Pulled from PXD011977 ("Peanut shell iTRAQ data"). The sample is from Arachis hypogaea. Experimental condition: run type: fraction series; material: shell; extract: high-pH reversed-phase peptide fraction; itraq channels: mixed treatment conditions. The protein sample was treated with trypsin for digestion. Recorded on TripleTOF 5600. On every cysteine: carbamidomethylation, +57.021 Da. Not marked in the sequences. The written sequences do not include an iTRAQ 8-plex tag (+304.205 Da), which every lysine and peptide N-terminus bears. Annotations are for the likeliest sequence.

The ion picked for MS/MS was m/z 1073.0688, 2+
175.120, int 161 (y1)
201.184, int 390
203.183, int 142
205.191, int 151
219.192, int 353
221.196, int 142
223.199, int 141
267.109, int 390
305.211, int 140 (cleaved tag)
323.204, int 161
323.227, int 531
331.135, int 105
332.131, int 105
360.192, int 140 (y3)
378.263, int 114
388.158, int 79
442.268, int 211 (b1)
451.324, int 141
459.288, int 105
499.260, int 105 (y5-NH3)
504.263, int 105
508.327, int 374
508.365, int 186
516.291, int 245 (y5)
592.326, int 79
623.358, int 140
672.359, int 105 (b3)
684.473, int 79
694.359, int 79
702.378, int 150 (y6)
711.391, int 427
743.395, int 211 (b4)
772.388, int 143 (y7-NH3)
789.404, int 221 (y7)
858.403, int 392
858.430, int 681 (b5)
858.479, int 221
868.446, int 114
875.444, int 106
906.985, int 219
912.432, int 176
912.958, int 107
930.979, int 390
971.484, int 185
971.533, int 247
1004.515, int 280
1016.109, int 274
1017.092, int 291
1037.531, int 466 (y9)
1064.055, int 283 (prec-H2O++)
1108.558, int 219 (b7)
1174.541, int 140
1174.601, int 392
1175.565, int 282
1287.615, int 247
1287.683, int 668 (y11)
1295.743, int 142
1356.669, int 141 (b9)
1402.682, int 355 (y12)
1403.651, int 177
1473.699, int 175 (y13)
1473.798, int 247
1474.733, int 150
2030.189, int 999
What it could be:
- HETADIHTFSWGVANR [99%]
Modifications: only the fixed ones; Chemical formula: C88[13C]7H141N28[15N]O28; Theoretical neutral mass: 2144.0706 Da; Share of listed intensity explained: 32%; Backbone bonds with an ion: 10 of 15; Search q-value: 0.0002; Observed mass: 2144.123 Da